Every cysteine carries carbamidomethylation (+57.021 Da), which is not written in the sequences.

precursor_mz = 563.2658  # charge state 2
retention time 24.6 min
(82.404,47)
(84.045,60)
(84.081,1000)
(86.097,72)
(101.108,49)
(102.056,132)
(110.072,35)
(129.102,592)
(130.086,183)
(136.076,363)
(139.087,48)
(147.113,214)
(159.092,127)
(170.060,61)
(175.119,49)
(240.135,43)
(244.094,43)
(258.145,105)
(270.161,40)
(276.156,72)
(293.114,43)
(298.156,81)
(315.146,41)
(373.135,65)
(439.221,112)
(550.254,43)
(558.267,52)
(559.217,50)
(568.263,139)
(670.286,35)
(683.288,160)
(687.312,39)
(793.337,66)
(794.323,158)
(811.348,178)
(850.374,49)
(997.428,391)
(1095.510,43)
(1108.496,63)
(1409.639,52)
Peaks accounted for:
m/z 147.113: y1+
m/z 276.156: y2+
m/z 439.221: y3+
m/z 568.263: y4+
m/z 683.288: y5+
m/z 811.348: y6+
m/z 997.428: y7+
m/z 558.267: b4+
m/z 687.312: b5+
m/z 850.374: b6+
m/z 129.102: y1-H2O+
m/z 130.086: y1-NH3+
m/z 258.145: y2-H2O+
m/z 550.254: y4-H2O+
m/z 793.337: y6-H2O+
m/z 794.323: y6-NH3+
m/z 298.156: b2-NH3+
m/z 670.286: b5-NH3+
m/z 101.108: a1+
m/z 244.094: internal-QD
m/z 293.114: internal-EY
m/z 315.146: internal-WQ
m/z 373.135: internal-QDE
m/z 559.217: internal-WQDE
m/z 84.045: immonium E-H2O
m/z 84.081: immonium K-NH3
m/z 102.056: immonium E
m/z 136.076: immonium Y
m/z 159.092: immonium W
What it could be:
#1 KWQDEYEK (very strong, 99%)
Molecular formula: C51H72N12O17
Calculated monoisotopic mass: 1124.5138 Da
Precursor mass error: +2.8 ppm
Bonds covered: 7 of 7
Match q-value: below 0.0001
Protein match: Protein translocase subunit SecA (secA, A0AAE6M922)
Residues: 553-560
Measured neutral mass: 1124.517 Da

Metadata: Experimental condition: organism: Treponema phagedenis; material: cell pellet. Proteolytic enzyme: trypsin. Instrument used: Q Exactive.